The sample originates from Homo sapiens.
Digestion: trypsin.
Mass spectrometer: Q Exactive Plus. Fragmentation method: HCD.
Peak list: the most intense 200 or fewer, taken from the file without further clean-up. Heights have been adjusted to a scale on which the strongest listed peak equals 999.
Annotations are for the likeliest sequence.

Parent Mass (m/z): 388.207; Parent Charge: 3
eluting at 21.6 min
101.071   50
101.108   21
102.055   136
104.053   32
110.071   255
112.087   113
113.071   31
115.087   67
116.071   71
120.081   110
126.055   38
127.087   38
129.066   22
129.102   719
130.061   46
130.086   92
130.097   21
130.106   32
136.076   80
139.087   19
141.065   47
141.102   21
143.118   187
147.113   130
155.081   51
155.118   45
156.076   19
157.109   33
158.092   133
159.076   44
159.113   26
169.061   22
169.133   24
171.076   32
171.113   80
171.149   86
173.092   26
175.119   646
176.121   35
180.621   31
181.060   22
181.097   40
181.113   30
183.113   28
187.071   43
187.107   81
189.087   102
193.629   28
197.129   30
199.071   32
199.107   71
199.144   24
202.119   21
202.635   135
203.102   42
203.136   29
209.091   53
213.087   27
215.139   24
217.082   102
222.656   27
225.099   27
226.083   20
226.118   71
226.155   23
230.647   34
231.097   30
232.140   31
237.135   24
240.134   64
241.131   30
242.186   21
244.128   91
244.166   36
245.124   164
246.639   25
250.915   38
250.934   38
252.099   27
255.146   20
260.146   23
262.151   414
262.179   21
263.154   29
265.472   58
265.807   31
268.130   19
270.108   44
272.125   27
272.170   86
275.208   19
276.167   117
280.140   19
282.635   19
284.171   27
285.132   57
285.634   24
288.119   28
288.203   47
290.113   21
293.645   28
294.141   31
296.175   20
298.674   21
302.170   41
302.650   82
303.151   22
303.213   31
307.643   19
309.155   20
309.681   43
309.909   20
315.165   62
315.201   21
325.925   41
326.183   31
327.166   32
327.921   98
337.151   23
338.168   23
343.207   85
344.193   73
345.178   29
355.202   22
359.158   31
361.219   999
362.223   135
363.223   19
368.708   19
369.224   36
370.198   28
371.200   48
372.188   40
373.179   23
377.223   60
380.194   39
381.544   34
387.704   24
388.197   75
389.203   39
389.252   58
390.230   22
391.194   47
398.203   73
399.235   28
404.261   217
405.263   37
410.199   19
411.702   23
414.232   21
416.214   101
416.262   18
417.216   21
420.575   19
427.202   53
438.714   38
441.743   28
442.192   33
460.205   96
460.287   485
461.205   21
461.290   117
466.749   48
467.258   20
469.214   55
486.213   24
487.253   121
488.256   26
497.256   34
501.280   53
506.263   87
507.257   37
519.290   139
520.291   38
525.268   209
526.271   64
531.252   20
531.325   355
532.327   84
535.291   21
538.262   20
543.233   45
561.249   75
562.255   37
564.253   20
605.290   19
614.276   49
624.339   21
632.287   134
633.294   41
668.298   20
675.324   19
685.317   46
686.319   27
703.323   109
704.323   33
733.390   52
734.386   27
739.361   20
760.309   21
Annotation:
ion	m/z
imm. K	101.108
imm. E	102.055
imm. R-17	112.087
internal AV-28	143.118
y1-18	157.109
y1-17	158.092
internal VS-28	159.113
internal AV	171.113
internal VV-28	171.149
b3^2	173.092
y1	175.119
y1 iso1	176.121
y3^2	181.113
internal VS	187.107
a2	189.087
b2-18	199.071
internal VV	199.144
b2	217.082
y4^2	230.647
internal KD	244.128
y2-17	245.124
y2	262.151
y2 iso1	263.154
internal DTA-18	270.108
b5-18^2	272.125
internal DTA	288.119
b6-18^2	307.643
b3-18	327.166
y3-18	343.207
y3-17	344.193
b3	345.178
internal DTAA	359.158
y3	361.219
y3 iso1	362.223
y3 iso2	363.223
internal KDTA	416.214
internal KDTA iso1	417.216
b4-18	442.192
b4	460.205
y4	460.287
b4 iso1	461.205
y4 iso1	461.290
y5	531.325
y5 iso1	532.327
b5	561.249
b5 iso1	562.255
b6-18	614.276
b6	632.287
b6 iso1	633.294
b7-18	685.317
b7-18 iso1	686.319
b7	703.323
b7 iso1	704.323
Sequence: SEKDTAAVVSR
Estimated confidence: 0.99
Other contenders: none
PTMs: none
Formula: C47H83N15O19
Calculated mass: 1161.5990 Da
Intensity explained: 46%
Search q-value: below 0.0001
Precursor neutral mass: 1161.599 Da
Order not fixed by the main ion series: S1-E2